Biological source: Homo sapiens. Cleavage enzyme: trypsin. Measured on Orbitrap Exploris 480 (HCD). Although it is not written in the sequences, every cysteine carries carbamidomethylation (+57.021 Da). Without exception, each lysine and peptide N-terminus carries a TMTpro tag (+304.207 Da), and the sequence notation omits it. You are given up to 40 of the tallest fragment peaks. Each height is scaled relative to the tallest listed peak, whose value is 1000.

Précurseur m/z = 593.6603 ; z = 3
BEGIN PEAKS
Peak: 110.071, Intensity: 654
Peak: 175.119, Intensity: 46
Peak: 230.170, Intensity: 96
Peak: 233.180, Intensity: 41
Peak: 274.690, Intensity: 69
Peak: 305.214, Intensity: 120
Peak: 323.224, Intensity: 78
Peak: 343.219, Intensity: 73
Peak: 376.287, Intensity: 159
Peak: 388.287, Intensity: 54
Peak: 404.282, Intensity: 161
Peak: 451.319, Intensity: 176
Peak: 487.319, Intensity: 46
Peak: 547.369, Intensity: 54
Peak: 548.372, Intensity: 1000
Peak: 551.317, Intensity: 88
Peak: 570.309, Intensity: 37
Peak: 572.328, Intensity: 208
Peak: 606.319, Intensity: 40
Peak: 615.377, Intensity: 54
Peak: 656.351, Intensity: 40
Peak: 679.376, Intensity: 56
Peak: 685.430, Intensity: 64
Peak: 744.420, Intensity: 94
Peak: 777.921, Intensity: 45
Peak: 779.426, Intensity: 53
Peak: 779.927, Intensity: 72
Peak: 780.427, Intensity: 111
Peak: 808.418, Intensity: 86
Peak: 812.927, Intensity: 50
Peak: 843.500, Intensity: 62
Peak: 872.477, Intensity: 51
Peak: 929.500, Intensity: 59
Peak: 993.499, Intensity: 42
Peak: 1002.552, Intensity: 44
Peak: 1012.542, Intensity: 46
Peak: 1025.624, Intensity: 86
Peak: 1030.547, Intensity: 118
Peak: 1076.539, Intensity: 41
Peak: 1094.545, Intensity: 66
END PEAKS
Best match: VM(+15.99)QEQGTHPK
Reliability: high, 99%
Mods: oxidation on M2
Monoisotopic mass: 1777.9642 Da
Bond coverage: 9 of 9
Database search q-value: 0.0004
Source protein: Myosin-9 (MYH9, P35579)
Location: 546-555
Fragment annotation: [(451.319, "y(1)"), (548.372, "y(2)"), (274.690, "y(2)^2"), (685.430, "y(3)"), (343.219, "y(3)^2"), (843.500, "y(5)"), (404.282, "b(1)"), (551.317, "b(2)"), (679.376, "b(3)"), (808.418, "b(4)"), (993.499, "b(6)"), (1094.545, "b(7)"), (606.319, "y(8)-NH3^2"), (487.319, "b(2)-CH4SO"), (615.377, "b(3)-CH4SO"), (744.420, "b(4)-CH4SO"), (872.477, "b(5)-CH4SO"), (929.500, "b(6)-CH4SO"), (1030.547, "b(7)-CH4SO"), (1076.539, "b(7)-H2O"), (376.287, "a(1)"), (780.427, "a(4)"), (572.328, "prec-CH4SO^3"), (110.071, "imm(H)"), (305.214, "whole tag")]